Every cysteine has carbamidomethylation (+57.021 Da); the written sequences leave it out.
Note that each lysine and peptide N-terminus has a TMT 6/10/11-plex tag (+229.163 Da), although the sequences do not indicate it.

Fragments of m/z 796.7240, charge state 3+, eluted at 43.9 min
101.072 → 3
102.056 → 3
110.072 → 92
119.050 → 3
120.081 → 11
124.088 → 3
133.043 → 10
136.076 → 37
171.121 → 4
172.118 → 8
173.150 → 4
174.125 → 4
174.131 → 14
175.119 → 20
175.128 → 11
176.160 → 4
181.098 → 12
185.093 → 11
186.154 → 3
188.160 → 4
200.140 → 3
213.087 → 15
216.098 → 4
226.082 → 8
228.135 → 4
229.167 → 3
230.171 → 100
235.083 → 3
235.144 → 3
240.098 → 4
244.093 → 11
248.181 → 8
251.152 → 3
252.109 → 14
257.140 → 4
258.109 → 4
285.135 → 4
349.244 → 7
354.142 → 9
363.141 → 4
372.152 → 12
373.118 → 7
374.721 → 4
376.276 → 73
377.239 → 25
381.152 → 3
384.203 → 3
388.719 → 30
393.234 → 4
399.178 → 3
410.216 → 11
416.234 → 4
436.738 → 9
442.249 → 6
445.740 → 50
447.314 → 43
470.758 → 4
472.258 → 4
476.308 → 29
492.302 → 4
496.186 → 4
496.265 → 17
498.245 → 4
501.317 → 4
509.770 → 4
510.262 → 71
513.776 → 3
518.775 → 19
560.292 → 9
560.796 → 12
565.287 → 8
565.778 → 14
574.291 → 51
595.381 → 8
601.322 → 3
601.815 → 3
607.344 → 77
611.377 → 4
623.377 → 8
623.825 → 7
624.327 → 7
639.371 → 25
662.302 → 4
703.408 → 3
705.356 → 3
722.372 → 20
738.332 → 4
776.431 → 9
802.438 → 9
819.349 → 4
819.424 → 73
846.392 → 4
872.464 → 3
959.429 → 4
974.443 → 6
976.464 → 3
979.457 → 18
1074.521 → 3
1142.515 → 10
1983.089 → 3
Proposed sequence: FVFH[Oxidation]NEQVYCPDCAK [0.70]
Observed mass: 2387.150 Da
Peak assignments: 101.07 immonium Q | 102.06 immonium E | 110.07 immonium H | 120.08 immonium F | 133.04 immonium C(cam) | 136.08 immonium Y | 185.09 internal PD-CO | 200.14 internal QV-CO | 213.09 internal PD | 216.10 internal NE-CO | 226.08 internal NE-H2O | 228.14 internal QV | 230.17 cleaved tag | 240.10 internal EQ-H2O | 244.09 internal NE | 258.11 internal EQ | 349.24 a1 | 354.14 internal NEQ-H2O | 372.15 internal NEQ | 373.12 internal CPD | 376.28 y1 | 377.24 b1 | 388.72 b4^2 | 410.22 y5^2 | 436.74 b5-H2O^2 | 445.74 b5^2 | 447.31 y2 | 476.31 b2 | 510.26 b6^2 | 565.29 b7-H2O^2 | 565.78 b7-NH3^2 | 574.29 b7^2 | 595.38 a3 | 607.34 y3 | 623.38 b3 | 623.83 b8^2 | 624.33 b8^2+i | 705.36 b9^2 | 722.37 y4 | 776.43 b4 | 819.42 y5 | 872.46 b5-H2O | 979.46 y6 | 1142.52 y7

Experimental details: Biological source: Mus musculus. Sample conditions: strain: C57BL/6 background; material: tibialis anterior muscle; health: mixed: healthy and Duchenne muscular dystrophy models; time: 16 weeks of age; multiplexed genotypes: wild type, mdx, mdx52 (3 mice each); fraction: IEF fraction 71. The peptides come from proteins digested with trypsin. Instrument: Q Exactive; fragmentation: HCD.